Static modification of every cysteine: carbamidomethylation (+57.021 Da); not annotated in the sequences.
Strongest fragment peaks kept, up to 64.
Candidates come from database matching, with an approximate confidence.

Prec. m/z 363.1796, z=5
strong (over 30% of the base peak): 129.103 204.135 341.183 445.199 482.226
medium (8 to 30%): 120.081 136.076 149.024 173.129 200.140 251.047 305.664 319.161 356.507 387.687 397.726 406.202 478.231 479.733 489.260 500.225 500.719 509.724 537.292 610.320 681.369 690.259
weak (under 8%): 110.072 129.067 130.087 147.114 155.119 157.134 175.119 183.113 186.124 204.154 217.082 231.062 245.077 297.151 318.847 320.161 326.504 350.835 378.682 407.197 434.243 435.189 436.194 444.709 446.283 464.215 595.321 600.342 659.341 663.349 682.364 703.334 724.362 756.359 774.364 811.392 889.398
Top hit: AKKDDTDDEIAKYDGK (confident)
Mods: none
Formula: C76H122N20O31
Precursor mass error: +1.7 ppm
Share of listed intensity explained: 70%
From protein: Calnexin (CANX, P27824)
Position in protein: 88-103
Observed mass: 1810.862 Da
Order not shown by the fragments: A1-K2, K3-T6
Peak labels:
129.10: y1-H2O+
341.18: y6++
482.23: y4+
204.14: y2+
445.20: b8++
387.69: b7++
610.32: y5+
509.72: b9++
478.23: internal-AKYD
319.16: y3+
200.14: b2+
397.73: y7++
681.37: y6+
136.08: immonium Y
305.66: y5++
500.72: b9-H2O++
147.11: y1+
464.22: y4-H2O+
186.12: y2-H2O+
297.15: y5-NH3++
130.09: y1-NH3+
774.36: b7+
436.19: b8-H2O++
889.40: b8+
217.08: internal-DT
231.06: internal-DD
407.20: internal-KYD
659.34: b6+
378.68: b7-H2O++
183.11: b2-NH3+
756.36: b7-H2O+
245.08: internal-DE
663.35: y6-H2O+

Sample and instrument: Taxon: Homo sapiens. Proteolysis: trypsin. Ions fragmented via HCD.